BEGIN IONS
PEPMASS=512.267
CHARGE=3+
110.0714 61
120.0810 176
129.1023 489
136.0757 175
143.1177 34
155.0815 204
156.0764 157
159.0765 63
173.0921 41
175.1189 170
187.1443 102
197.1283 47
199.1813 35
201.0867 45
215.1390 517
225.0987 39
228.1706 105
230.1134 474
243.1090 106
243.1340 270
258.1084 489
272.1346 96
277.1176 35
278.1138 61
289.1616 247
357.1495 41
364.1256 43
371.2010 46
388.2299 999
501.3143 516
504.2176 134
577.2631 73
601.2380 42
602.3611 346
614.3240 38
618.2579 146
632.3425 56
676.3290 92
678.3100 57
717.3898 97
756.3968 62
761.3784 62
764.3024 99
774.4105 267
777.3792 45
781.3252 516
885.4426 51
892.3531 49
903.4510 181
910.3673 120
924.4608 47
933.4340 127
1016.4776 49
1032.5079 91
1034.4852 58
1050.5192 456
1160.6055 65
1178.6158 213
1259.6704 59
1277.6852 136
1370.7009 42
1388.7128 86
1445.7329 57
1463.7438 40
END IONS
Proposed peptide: (+57.02)-AEVKFEGDTLVNR
Confidence: uncertain
Alternatives: AE(+57.02)VKFEGDTLVNR (outside chance)
Source protein: Green fluorescent protein (GFP, P42212)
Residues: 110-122
Observed mass: 1533.779 Da
Marked peaks (top candidate): 175.12 [y1], 289.16 [y2], 388.23 [y3], 501.31 [y4], 602.36 [y5], 717.39 [y6], 774.41 [y7], 903.45 [y8], 1050.52 [y9], 1178.62 [y10], 1277.69 [y11], 258.11 [b2], 632.34 [b5], 761.38 [b6], 933.43 [b8], 1034.49 [b9], 272.13 [y2-NH3], 371.20 [y3-NH3], 756.40 [y7-H2O], 885.44 [y8-H2O], 1032.51 [y9-H2O], 1160.61 [y10-H2O], 1259.67 [y11-H2O], 1388.71 [y12-H2O], 614.32 [b5-H2O], 1016.48 [b9-H2O], 230.11 [a2], 187.14 [internal-TL-CO], 197.13 [internal-TL-H2O], 215.14 [internal-TL], 228.17 [internal-VK], 277.12 [internal-FE], 120.08 [immonium F]

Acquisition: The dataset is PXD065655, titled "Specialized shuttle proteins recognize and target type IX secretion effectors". The biological material was derived from Flavobacterium johnsoniae. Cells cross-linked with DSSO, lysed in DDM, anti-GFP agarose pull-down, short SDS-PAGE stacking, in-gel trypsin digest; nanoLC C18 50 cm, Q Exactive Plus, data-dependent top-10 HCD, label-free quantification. The sample: strain: CJ1827 (streptomycin-resistant derivative of ATCC 17061); material: cell lysate; medium: Casitone Yeast Extract (CYE); extract: anti-GFP co-immunoprecipitation after DSSO cross-linking. Digested with trypsin. The mass spectrometer was Q Exactive Plus. Note that fragments of known charge are reported as if singly charged.